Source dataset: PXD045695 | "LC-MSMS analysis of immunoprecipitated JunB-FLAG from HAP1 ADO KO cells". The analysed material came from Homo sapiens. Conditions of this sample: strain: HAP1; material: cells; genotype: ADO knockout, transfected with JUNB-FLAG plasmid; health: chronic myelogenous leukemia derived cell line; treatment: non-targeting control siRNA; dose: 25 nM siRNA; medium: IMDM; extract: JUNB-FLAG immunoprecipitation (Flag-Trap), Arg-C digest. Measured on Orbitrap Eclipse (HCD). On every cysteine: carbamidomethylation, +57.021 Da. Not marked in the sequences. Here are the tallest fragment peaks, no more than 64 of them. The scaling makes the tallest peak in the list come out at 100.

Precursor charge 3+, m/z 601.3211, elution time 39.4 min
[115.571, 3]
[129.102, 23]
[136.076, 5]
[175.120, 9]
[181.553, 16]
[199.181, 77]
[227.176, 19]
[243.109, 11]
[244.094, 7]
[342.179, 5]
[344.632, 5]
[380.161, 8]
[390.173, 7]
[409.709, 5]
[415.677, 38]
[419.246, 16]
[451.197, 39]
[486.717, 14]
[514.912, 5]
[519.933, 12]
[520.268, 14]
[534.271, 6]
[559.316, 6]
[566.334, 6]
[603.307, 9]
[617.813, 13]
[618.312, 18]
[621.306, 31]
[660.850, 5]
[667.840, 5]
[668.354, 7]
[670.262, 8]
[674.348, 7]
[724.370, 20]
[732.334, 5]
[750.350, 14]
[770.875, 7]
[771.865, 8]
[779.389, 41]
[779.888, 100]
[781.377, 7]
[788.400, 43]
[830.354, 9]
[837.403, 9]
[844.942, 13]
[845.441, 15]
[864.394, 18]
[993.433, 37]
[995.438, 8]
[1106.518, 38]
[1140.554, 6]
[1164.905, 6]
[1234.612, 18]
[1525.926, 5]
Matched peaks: y1 175.120, y3 419.246, y4 534.271, y5 621.306, y6 750.350, y7 864.394, y8 993.433, y9 1106.518, y10 1234.612, y10²⁺ 617.813, y12²⁺ 724.370, y13²⁺ 788.400, y14²⁺ 844.942, b2 227.176, y6-H2O 732.334, y13-H2O²⁺ 779.389, y13-NH3²⁺ 779.888, a2 199.181, internal QN 243.109, internal EN 244.094, internal QNV 342.179, y10²⁺+i 618.312, y14²⁺+i 845.441
Best candidate: LIQNVKIENESDMIR (prob. 99%)
Mods: none | Bond coverage: 12 of 14 | From protein: Syntaxin-binding protein 3 (STXBP3, O00186) | Taxon: Homo sapiens | Order not shown by the fragments: N4-V5, M13-I14